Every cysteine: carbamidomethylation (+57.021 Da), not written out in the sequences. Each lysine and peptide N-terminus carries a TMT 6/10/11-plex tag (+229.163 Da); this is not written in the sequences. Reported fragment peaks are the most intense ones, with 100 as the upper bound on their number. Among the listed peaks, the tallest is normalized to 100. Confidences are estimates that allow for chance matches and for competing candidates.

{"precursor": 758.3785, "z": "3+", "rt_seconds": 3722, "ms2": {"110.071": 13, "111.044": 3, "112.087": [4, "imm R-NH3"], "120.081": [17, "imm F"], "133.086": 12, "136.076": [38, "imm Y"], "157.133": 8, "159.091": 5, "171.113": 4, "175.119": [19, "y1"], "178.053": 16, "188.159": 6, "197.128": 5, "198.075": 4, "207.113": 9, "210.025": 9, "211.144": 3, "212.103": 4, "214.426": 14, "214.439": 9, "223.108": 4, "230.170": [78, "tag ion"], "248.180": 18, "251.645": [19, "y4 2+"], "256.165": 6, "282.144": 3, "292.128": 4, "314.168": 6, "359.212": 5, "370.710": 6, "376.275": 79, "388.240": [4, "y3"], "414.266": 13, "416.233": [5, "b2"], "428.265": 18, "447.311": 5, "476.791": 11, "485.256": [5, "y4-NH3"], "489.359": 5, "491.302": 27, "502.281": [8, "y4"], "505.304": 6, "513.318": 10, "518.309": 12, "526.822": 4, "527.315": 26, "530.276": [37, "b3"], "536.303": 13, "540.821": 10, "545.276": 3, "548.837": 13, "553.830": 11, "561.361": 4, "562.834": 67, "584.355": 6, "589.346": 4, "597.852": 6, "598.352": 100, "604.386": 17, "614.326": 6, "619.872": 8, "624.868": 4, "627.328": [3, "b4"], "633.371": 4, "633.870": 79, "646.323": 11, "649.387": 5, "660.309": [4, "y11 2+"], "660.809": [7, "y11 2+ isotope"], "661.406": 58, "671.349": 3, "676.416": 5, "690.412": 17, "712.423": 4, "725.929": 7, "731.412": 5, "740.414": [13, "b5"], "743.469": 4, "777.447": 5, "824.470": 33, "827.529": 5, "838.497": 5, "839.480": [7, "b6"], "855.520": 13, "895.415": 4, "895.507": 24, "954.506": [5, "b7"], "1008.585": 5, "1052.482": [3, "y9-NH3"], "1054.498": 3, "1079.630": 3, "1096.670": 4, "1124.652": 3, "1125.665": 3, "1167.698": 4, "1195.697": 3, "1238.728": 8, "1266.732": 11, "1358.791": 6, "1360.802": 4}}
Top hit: GENPLVDSYSAFFDNGRR (prob. 0.90)
PTMs: only the fixed ones
Elemental formula: C97[13C]4H150N27[15N]O32
Mass error: +2.7 ppm
Cleavages seen: 9 of 17
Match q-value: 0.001
Precursor neutral mass: 2272.114 Da
Order taken from the database: G1-E2, S8-D14, G16-R17
Another precursor seems to contribute: RIINEPTAAALAYGLDK (3+, m/z 758.78): 376.275 (y1); 491.302 (y2); 604.386 (y3); 661.406 (y4); 824.470 (y5); 855.520 (b5); 895.507 (y6); 1008.585 (y7); 1079.630 (y8); 1124.652 (b8); 1195.697 (b9); 1266.732 (b10)

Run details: The protein sample was treated with trypsin for digestion.